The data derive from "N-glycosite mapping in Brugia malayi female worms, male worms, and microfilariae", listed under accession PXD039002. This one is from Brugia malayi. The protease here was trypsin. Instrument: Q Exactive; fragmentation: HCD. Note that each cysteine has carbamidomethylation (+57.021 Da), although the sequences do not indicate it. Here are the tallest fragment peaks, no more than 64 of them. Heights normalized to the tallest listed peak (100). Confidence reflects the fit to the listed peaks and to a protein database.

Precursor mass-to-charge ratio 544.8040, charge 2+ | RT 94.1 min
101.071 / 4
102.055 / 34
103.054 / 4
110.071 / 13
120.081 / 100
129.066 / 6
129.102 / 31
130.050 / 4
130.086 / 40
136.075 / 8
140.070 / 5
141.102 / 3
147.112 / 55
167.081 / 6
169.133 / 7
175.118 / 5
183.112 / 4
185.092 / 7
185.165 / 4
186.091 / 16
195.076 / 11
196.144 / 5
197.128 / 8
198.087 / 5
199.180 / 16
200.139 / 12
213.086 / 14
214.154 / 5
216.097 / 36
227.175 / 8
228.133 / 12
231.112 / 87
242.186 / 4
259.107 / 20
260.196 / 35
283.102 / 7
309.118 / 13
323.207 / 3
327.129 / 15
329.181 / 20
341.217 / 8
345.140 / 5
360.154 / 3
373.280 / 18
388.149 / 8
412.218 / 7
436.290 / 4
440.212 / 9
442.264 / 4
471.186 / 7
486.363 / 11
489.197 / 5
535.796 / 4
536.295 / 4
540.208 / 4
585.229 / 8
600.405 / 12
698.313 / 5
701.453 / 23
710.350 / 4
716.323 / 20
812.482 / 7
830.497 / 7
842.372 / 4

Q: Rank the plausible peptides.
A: [Gln->pyro-Glu]-QFETNLIIK
Conf.: 0.99

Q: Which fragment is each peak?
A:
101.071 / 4 imm. Q
102.055 / 34 imm. E
103.054 / 4 n/a
110.071 / 13 n/a
120.081 / 100 imm. F
129.066 / 6 n/a
129.102 / 31 y1-H2O
130.050 / 4 n/a
130.086 / 40 y1-NH3
136.075 / 8 n/a
140.070 / 5 n/a
141.102 / 3 n/a
147.112 / 55 y1
167.081 / 6 n/a
169.133 / 7 n/a
175.118 / 5 n/a
183.112 / 4 n/a
185.092 / 7 n/a
185.165 / 4 n/a
186.091 / 16 n/a
195.076 / 11 n/a
196.144 / 5 n/a
197.128 / 8 n/a
198.087 / 5 internal-TN-H2O
199.180 / 16 internal-LI-CO
200.139 / 12 internal-NL-CO
213.086 / 14 n/a
214.154 / 5 n/a
216.097 / 36 internal-TN
227.175 / 8 internal-LI
228.133 / 12 internal-NL
231.112 / 87 a2
242.186 / 4 y2-H2O
259.107 / 20 b2
260.196 / 35 y2
283.102 / 7 n/a
309.118 / 13 n/a
323.207 / 3 n/a
327.129 / 15 internal-ETN-H2O
329.181 / 20 internal-TNL
341.217 / 8 internal-NLI
345.140 / 5 internal-ETN
360.154 / 3 a3
373.280 / 18 y3
388.149 / 8 b3
412.218 / 7 n/a
436.290 / 4 n/a
440.212 / 9 n/a
442.264 / 4 internal-TNLI
471.186 / 7 b4-H2O
486.363 / 11 y4
489.197 / 5 b4
535.796 / 4 prec-H2O++
536.295 / 4 prec-H2O++ isotope
540.208 / 4 n/a
585.229 / 8 b5-H2O
600.405 / 12 y5
698.313 / 5 b6-H2O
701.453 / 23 y6
710.350 / 4 n/a
716.323 / 20 b6
812.482 / 7 y7-H2O
830.497 / 7 y7
842.372 / 4 n/a

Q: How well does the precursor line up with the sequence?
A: Compared with the calculated m/z (544.8030), the error amounts to +1.9 ppm.

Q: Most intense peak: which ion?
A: That peak, m/z 120.081, is imm. F: the immonium ion of phenylalanine.

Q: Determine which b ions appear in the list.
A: b2, b3, b4 and b6.